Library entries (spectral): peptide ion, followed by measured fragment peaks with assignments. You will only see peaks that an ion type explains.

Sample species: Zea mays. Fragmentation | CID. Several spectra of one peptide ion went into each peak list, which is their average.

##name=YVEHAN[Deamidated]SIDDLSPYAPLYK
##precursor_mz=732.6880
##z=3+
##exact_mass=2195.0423
851.455   100 <y7>
1145.462   29 <b10>
426.230   24 <y7(2+)>
938.492   21 <y8>
673.288   21 <b12(2+)>
573.233   19 <b10(2+)>
520.306   15 <y4>
469.744   13 <y8(2+)>
754.404   12 <y6>
1030.432   12 <b9>
1345.574   10 <b12>
591.341   10 <y5>
802.326   8 <b7>
664.280   8 <b12-18(2+)>
915.413   7 <b8>
784.318   7 <b7-18>
838.864   7 <b15(2+)>
715.290   6 <b6>
1002.432   4 <a9>
629.780   4 <b11(2+)>
803.344   4 <b14(2+)>
726.680   4 <precursor-18(3+)>
705.350   3 <internal PYAPLY>
$$$$
ID confidence: 99%